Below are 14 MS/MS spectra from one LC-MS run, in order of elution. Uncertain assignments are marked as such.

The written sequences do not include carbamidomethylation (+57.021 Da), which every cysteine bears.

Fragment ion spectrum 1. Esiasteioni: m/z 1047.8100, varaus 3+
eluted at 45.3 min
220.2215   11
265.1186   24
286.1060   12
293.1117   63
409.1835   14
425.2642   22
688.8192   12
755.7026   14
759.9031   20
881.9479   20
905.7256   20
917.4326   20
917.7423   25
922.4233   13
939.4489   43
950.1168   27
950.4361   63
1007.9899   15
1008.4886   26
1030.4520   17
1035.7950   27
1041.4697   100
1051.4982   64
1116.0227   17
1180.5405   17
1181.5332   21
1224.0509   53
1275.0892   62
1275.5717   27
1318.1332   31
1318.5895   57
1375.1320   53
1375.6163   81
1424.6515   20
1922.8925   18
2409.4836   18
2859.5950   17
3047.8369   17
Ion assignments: precursor-H2O+++ (1041.4697), y17++ (1051.4982), b2 (293.1117), y23++ (1375.1320), y20++ (1224.0509), y15++ (939.4489), y16++ isotope (1008.4886), a2 (265.1186), y3 (425.2642), y24++ (1424.6515), y12++ (759.9031), y14++ (881.9479), y19++ (1180.5405), y18++ (1116.0227), y16++ (1007.9899)
Putative peptide: EYVNSTSEESHDEDEIRPVQQQDLHR selected as M+1
Estimated probability: 90%
Taxon: Homo sapiens

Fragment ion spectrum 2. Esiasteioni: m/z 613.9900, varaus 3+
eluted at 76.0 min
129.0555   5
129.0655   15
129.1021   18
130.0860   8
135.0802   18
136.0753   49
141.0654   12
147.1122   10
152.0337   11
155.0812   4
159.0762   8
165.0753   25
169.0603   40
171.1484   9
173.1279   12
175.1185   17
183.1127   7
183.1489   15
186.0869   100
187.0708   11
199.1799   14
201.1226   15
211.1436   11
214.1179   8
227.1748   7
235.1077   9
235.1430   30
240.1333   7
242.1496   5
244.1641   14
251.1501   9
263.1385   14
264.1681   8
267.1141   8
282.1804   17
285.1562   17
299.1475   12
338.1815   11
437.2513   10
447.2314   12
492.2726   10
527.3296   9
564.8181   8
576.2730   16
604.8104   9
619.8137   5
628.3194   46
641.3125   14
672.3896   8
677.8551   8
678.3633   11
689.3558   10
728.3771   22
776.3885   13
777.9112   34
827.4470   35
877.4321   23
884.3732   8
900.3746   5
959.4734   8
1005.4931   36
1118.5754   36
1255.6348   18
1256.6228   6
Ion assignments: b2 (186.0869), y11++ (628.3194), b2-NH3 (169.0603), y9 (1005.4931), y10 (1118.5754), y15++ (827.4470), y14++ (777.9112), y8 (877.4321), y13++ (728.3771), y11 (1255.6348), b3 (285.1562), y1 (175.1185), y5 (576.2730), int. VT (201.1226), y7 (776.3885), int. GT-H2O (141.0654), y4 (447.2314), int. VT-CO (173.1279), int. TVH (338.1815), y6 (689.3558), int. VTVH (437.2513), int. HL (251.1501), int. GT (159.0762), y12++ (677.8551), int. VT-H2O (183.1127), y11-NH3++ (619.8137), int. LQ (242.1496)
Putative peptide: GQVVTVHLQTSLENGTR selected as M+1
Estimated probability: 90%
Taxon: Homo sapiens

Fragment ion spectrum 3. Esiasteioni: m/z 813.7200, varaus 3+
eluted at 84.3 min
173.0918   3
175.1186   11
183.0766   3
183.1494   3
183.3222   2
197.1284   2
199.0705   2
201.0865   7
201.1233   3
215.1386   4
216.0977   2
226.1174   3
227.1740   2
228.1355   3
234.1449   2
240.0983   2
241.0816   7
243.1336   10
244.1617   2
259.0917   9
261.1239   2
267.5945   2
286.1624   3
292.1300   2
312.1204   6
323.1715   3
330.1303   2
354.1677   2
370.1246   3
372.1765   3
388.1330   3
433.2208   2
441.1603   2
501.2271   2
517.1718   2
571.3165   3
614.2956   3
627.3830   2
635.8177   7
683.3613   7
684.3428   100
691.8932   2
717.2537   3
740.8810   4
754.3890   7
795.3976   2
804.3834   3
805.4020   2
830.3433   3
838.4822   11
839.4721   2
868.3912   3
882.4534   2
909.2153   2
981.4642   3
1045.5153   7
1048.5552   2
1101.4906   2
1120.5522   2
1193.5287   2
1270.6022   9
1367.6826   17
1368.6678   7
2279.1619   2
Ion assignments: y13++ (684.3428), y13 (1367.6826), y1 (175.1186), int. EL (243.1336), int. EE (259.0917), y12++ (635.8177), y8 (754.3890), y10 (1045.5153), y7 (683.3613), int. EE-H2O (241.0816), b2 (201.0865), b3-H2O (312.1204), int. EL-CO (215.1386), y14++ (740.8810), int. EEE (388.1330), int. PPQ (323.1715), a2 (173.0918), b6 (717.2537), int. PQ (226.1174), int. EEE-H2O (370.1246), b7 (830.3433), int. PPQYQ (614.2956), int. EEL (372.1765), b2-H2O (183.0766), y9 (882.4534), int. QY (292.1300), b4-H2O (441.1603), y15++ (805.4020), b3 (330.1303), int. EEL-H2O (354.1677), y9-NH3++ (433.2208)
Putative peptide: EAEEEELEIPPQYQAGGSGIHR
Estimated probability: 99%
Mass error: +1.3 ppm; Taxon: Homo sapiens

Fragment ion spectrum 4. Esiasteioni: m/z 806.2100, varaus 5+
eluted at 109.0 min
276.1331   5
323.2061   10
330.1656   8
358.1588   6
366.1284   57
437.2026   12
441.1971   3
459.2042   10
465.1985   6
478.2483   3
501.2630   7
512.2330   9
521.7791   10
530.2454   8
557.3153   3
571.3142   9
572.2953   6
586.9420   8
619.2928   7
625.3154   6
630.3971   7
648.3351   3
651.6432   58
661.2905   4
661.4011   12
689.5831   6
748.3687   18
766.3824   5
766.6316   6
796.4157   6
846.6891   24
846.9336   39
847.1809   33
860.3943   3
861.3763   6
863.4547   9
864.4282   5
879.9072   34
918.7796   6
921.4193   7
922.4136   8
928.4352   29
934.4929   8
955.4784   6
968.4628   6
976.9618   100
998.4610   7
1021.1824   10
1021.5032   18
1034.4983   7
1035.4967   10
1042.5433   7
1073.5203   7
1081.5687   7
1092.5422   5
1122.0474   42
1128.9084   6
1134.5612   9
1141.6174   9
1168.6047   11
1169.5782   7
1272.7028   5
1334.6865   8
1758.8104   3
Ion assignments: y19++ (1122.0474), y19+++ (748.3687), y27+++ (1021.1824), b4 (459.2042), b11-H2O (1141.6174), b11-H2O++ (571.3142), b3 (330.1656), y18++ (1073.5203), y4 (501.2630), y24+++ (918.7796), b5 (572.2953), b6-H2O (625.3154), b12 (1272.7028), b4-H2O (441.1971), y5 (648.3351)
Putative peptide: LTDELAPPKPPLPEGEVPPPRPPPPEEKDEEFPEQK selected as M+1
Estimated probability: 90%
Taxon: Homo sapiens

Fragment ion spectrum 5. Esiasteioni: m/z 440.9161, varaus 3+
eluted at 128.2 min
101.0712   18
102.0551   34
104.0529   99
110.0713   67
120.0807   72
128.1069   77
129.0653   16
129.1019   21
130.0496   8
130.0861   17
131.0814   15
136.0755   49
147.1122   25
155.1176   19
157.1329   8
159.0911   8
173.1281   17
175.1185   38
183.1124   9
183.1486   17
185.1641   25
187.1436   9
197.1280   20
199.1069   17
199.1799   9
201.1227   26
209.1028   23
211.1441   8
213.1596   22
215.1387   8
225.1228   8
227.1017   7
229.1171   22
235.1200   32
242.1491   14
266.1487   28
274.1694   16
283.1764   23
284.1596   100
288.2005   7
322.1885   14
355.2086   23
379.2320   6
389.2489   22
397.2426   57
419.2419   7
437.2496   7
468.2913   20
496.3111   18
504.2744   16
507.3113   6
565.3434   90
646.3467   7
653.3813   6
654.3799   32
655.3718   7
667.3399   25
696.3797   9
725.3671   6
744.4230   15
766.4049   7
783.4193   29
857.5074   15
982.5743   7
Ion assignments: b2 (284.1596), Imm-M (104.0529), y5 (565.3434), a1 (128.1069), Imm-H (110.0713), b3 (397.2426), Imm-E (102.0551), b2-H2O (266.1487), int. VE-CO (201.1227), int. IV-CO (185.1641), y1 (147.1122), y3 (355.2086), int. AH (209.1028), y5++ (283.1764), int. VE (229.1171), int. IV (213.1596), y1-H2O (129.1019), y4 (468.2913), Imm-Q (101.0712), b4 (496.3111), int. PL-CO (183.1486), y1-NH3 (130.0861), int. QI (242.1491), int. LAH (322.1885), y6 (696.3797), int. PL (211.1441), int. PLAH (419.2419), b3-H2O (379.2320)
Putative peptide: (ac)-LQIVEMPLAHK
Estimated probability: 99%
Mass error: -0.5 ppm; Taxon: Homo sapiens

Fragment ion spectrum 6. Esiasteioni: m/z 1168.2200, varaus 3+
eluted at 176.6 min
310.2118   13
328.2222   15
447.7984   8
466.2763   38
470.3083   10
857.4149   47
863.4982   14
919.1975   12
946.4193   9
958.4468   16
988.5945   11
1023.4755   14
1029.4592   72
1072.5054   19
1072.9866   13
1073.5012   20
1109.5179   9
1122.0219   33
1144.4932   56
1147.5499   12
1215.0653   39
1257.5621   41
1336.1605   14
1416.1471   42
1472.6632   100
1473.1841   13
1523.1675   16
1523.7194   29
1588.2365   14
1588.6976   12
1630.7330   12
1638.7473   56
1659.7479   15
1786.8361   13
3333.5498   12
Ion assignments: y12 (1472.6632), y8 (1029.4592), y27++ (1638.7473), y9 (1144.4932), y6 (857.4149), y23++ (1416.1471), y10 (1257.5621), y20++ (1215.0653), y3 (466.2763), y19++ (1122.0219), y25++ (1523.7194), y18++ (1072.5054), y16++ (958.4468), b3 (328.2222), y26++ (1588.2365), y24++ (1473.1841), y15 (1786.8361), b3-H2O (310.2118)
Putative peptide: LITETNCQ(deam)LWVVEEQSVSQIDGDFEDYKR
Estimated probability: 90%
Alternative assignments: LITETN(deam)CQLWVVEEQSVSQIDGDFEDYKR (5%)
Mass error: +3.9 ppm; Taxon: Homo sapiens

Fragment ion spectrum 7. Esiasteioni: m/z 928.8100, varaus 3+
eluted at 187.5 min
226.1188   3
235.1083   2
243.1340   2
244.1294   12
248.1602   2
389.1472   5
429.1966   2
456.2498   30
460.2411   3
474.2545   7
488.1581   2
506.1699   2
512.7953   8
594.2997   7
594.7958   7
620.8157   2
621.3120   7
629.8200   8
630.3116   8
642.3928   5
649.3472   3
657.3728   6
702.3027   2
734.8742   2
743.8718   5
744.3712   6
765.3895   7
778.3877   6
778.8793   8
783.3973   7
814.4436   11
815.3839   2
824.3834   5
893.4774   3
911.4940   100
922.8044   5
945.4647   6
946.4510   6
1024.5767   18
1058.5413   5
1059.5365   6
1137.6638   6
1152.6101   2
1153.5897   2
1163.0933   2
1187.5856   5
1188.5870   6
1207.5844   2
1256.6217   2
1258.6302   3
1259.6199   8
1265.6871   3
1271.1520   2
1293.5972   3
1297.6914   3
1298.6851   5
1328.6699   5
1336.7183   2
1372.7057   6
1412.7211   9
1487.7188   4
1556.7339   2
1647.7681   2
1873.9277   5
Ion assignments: y8 (911.4940), y8++ (456.2498), y9 (1024.5767), b2 (244.1294), y7 (814.4436), y12 (1412.7211), y9++ (512.7953), b13++ (630.3116), b13 (1259.6199), b12++ (594.7958), b13-H2O++ (621.3120), y10 (1137.6638), b12 (1188.5870), b14 (1372.7057), b15++ (744.3712), b11 (1059.5365), b10 (946.4510), b18 (1873.9277), y25++ (1328.6699), int. LDC (389.1472), precursor-H2O+++ (922.8044), b16++ (824.3834), b15 (1487.7188), b2-H2O (226.1188), y8-H2O (893.4774), y4 (460.2411), y11 (1297.6914), y11++ (649.3472), b5-H2O++ (235.1083), int. LE (243.1340), b22++ (1163.0933), int. EALD (429.1966), b16 (1647.7681), y24++ (1271.1520), b16-H2O++ (815.3839)
Putative peptide: KDGN(deam)ASGTTLLEALDCILPPTRPTDK
Estimated probability: 99%
Mass error: +2.5 ppm

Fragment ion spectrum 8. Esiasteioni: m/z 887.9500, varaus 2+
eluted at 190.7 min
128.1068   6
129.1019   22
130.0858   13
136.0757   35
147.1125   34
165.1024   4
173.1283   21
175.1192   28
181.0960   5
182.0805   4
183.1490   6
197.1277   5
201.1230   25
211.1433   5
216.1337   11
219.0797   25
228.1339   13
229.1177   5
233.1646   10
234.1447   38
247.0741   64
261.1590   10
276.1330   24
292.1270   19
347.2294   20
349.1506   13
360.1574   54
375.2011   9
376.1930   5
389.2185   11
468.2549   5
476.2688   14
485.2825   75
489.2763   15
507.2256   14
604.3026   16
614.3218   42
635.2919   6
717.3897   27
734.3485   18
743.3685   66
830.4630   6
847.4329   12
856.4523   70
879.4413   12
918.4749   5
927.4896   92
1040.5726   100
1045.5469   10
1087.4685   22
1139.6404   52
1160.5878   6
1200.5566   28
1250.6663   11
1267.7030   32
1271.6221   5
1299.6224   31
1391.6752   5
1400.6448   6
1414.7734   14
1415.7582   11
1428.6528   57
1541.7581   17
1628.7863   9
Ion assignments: y9 (1040.5726), y8 (927.4896), y4 (485.2825), y7 (856.4523), y6 (743.3685), b2 (247.0741), b3 (360.1574), y10 (1139.6404), y5 (614.3218), y11 (1267.7030), y1 (175.1192), a2 (219.0797), int. FQ (276.1330), b6 (734.3485), y12 (1414.7734), b4 (507.2256), int. QV (228.1339), b7 (847.4329), int. LFQ (389.2185), y11-NH3 (1250.6663), int. LF-CO (233.1646), int. LF (261.1590), int. FQV (375.2011), b5 (635.2919), b10 (1160.5878), y4-NH3 (468.2549), b11-H2O (1271.6221), b8 (918.4749)
Putative peptide: DMLFQVLALEEPNVR selected as M+1
Estimated probability: 90%
Taxon: Homo sapiens

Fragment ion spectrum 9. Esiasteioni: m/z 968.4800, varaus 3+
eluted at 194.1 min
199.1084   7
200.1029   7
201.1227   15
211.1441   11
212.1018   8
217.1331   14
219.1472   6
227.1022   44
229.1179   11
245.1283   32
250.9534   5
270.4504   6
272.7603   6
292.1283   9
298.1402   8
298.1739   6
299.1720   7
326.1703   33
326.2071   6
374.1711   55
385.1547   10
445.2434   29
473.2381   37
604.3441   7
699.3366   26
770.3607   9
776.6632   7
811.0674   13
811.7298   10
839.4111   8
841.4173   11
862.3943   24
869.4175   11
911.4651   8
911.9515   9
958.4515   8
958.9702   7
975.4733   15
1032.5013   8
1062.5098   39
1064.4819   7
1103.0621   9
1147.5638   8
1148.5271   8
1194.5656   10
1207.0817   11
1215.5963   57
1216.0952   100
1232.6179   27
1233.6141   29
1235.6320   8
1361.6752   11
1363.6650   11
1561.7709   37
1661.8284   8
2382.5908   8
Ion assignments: y21++ isotope (1216.0952), y21++ (1215.5963), b3 (374.1711), int. PE (227.1022), y8 (1062.5098), b4 (473.2381), y13 (1561.7709), int. PEV (326.1703), b2 (245.1283), a4 (445.2434), y10 isotope (1233.6141), y10 (1232.6179), b6 (699.3366), y6 (862.3943), y7 (975.4733), int. SL (201.1227), a2 (217.1331), y21-NH3++ (1207.0817), y11 (1361.6752), int. EV (229.1179), b8 (841.4173), b7 (770.3607), int. PEA (298.1402), y7-NH3 (958.4515), int. PE-CO (199.1084)
Putative peptide: FPEVPEAACQLVSLEGLSLYHNCLR selected as M+1
Estimated probability: 90%
Taxon: Homo sapiens

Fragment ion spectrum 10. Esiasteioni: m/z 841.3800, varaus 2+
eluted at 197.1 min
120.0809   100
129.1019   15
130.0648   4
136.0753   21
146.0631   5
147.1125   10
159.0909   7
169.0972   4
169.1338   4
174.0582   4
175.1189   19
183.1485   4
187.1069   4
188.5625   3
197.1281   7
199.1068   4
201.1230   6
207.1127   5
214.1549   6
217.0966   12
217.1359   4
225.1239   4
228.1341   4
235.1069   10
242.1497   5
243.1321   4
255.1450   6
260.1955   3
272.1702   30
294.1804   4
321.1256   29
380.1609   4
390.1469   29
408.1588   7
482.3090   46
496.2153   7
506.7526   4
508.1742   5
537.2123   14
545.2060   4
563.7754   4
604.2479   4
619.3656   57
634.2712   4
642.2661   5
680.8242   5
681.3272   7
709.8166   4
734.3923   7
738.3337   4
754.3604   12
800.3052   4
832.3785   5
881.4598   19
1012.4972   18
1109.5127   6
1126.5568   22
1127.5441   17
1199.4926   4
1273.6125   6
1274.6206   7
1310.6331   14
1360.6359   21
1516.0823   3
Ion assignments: Imm-F (120.0809), y5 (619.3656), y4 (482.3090), y2 (272.1702), y9 (1126.5568), y11 (1360.6359), y1 (175.1189), y7 (881.4598), y8 (1012.4972), int. FS-H2O (217.0966), y12++ (754.3604), int. FS (235.1069), y11++ isotope (681.3272), y6 (734.3923), int. FSFN (496.2153), y10 isotope (1274.6206), y10 (1273.6125), y9-NH3 (1109.5127), y2-NH3 (255.1450), int. FS-CO (207.1127), precursor-H2O++ (832.3785), y11++ (680.8242), y8++ (506.7526), y9++ (563.7754)
Putative peptide: (carb)-MFSFNMFDHPIPR
Estimated probability: 99%
Mass error: -5.1 ppm; Taxon: Homo sapiens

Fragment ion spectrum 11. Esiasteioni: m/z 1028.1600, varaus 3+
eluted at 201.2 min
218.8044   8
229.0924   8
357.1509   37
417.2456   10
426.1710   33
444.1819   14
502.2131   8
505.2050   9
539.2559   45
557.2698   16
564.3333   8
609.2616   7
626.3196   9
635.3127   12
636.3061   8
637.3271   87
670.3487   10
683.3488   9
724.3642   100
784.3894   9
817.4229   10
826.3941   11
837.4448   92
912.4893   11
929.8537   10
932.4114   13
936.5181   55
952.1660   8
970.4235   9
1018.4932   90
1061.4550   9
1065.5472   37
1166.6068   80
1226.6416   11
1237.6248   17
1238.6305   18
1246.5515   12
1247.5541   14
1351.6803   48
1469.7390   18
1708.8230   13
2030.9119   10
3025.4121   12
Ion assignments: y6 (724.3642), y7 (837.4448), y5 (637.3271), y10 (1166.6068), y8 (936.5181), y12 (1351.6803), b5-H2O (539.2559), y9 (1065.5472), b3 (357.1509), b4-H2O (426.1710), y11 isotope (1238.6305), y11 (1237.6248), b5 (557.2698), b4 (444.1819), y15 (1708.8230), b6 (670.3487), b7 (817.4229), y3 (417.2456), b2 (229.0924)
Putative peptide: NNQSIIFEN(deam)NQADLENATEVLSGYLER
Estimated probability: 30%
Alternative assignments: NNQSIIFENN(deam)QADLENATEVLSGYLER (30%); NNQSIIFENNQ(deam)ADLENATEVLSGYLER (20%); NNQSIIFENNQADLENATEVLSGYLER selected as M+1 (15%)
Taxon: Homo sapiens

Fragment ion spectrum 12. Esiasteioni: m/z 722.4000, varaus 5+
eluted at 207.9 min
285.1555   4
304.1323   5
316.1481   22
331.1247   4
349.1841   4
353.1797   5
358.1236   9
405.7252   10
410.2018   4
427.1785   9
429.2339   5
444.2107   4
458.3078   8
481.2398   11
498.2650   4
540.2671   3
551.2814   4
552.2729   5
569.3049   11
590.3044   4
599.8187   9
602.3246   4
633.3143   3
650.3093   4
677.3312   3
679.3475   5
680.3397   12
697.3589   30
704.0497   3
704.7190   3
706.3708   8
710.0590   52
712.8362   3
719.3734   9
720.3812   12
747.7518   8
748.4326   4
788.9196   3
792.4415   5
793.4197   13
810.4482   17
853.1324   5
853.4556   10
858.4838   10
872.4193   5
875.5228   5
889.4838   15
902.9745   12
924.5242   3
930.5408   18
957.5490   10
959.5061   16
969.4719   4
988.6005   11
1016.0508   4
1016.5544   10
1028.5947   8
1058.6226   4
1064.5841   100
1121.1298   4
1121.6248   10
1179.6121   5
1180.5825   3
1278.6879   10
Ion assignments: y18++ (1064.5841), y18+++ (710.0590), b7 (697.3589), int. SDL (316.1481), y8 (930.5408), b8 (810.4482), y16++ (959.5061), b8-NH3 (793.4197), b7-NH3 (680.3397), y15++ (902.9745), b6 (569.3049), b5-NH3 (481.2398), y19++ isotope (1121.6248), y17++ isotope (1016.5544), y22++ (1278.6879), y19+++ (747.7518), y4 (458.3078), b6-NH3 (552.2729), int. SDLL (429.2339), b3-NH3 (353.1797), b7-H2O (679.3475), b8-H2O (792.4415), b5 (498.2650), int. LQSD (444.2107), y9 (1058.6226), y19++ (1121.1298), int. QSD (331.1247), y15+++ (602.3246), b4-NH3 (410.2018), y17++ (1016.0508)
Putative peptide: QQLGAAQILQSDLLPILTQHHQDKPLFDAVIR selected as M+1
Estimated probability: 85%
Taxon: Homo sapiens

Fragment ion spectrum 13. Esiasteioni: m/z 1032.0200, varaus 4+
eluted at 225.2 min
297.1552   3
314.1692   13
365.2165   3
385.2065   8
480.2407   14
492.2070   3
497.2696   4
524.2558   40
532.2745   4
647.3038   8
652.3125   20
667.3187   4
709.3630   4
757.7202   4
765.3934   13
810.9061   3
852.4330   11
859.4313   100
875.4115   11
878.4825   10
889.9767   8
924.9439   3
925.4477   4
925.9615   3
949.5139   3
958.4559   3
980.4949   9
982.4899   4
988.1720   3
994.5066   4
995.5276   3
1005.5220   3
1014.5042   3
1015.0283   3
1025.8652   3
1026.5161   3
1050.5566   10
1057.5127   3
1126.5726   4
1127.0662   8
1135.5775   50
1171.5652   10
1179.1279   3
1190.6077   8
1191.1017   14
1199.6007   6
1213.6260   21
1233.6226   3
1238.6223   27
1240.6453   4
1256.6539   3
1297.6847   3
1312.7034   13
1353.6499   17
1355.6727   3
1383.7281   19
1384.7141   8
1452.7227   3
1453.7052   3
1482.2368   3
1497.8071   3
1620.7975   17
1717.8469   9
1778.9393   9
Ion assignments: y21++ (1135.5775), y4 (524.2558), y10 (1213.6260), y5 (652.3125), y12 (1383.7281), y22-NH3++ (1191.1017), b3 (314.1692), y11 (1312.7034), y6 (765.3934), b8 (875.4115), b11 (1171.5652), y9 (1050.5566), y7 (878.4825), y16 (1778.9393), y22-H2O++ (1190.6077), b4 (385.2065), y16++ (889.9767), b6 (647.3038), y21-NH3++ (1127.0662), y22++ (1199.6007), y23-NH3++ (1240.6453), y21-H2O++ (1126.5726), b5 (532.2745), int. PAQ (297.1552), int. PYSGS (492.2070), y19++ (1005.5220), y8 (949.5139)
Putative peptide: ALEAFDLDPAQWGVNVQPYSGSPANLAVYTALLQPHDR selected as M+1
Estimated probability: 85%
Taxon: Homo sapiens

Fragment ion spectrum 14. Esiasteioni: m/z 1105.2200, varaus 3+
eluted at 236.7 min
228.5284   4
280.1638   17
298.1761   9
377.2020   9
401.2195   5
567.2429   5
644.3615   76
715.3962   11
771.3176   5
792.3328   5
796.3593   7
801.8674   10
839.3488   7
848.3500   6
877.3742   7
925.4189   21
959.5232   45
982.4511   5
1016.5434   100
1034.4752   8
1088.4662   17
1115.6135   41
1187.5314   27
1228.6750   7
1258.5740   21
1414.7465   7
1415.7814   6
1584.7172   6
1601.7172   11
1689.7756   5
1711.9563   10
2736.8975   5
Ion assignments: y10 (1016.5434), y6 (644.3615), y9 (959.5232), y11 (1115.6135), b10 (1187.5314), b8 (925.4189), b11 (1258.5740), int. TPV-H2O (280.1638), b9 (1088.4662), y7 (715.3962), b14 (1601.7172), y16 (1711.9563), y3 (377.2020), int. TPV (298.1761), b18-NH3++ (1034.4752), y12 (1228.6750), b7 (796.3593), y13 (1414.7465), b14-NH3 (1584.7172), int. TWL (401.2195)
Putative peptide: EALDHMVEYVAQNTPVTWLVGPFAPGITEK selected as M+1
Estimated probability: 35%
Alternative assignments: EALDHMVEYVAQN(deam)TPVTWLVGPFAPGITEK (30%); EALDHMVEYVAQ(deam)NTPVTWLVGPFAPGITEK (25%)
Taxon: Homo sapiens

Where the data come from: The biological source of the sample is Homo sapiens. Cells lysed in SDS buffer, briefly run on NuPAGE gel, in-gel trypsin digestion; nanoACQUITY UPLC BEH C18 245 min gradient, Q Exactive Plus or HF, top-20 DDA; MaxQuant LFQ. The sample: material: cultured cells; medium: RPMI 1640 with 10% fetal calf serum. Digestion: trypsin. Acquired with HCD fragmentation.